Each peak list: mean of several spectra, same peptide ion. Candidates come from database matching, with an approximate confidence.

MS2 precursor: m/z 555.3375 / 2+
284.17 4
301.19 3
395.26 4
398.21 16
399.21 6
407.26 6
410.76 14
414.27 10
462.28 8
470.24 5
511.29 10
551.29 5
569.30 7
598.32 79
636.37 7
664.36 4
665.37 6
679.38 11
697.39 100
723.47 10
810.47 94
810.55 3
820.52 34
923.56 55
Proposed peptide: SVILVSIGGHK [99%]
Residues whose order the peaks leave open: S1-V2, H10-K11
Fragment assignments:
  697.39 y7
  810.47 y8
  598.32 y6
  923.56 y9
  398.21 y4
  679.38 y7-18
  511.29 y5
  462.28 y9^2+
  399.21 y4 iso1
  284.17 y2
  395.26 b4-18

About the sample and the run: The sample analysed here came from Zea mays. The data were collected using CID fragmentation.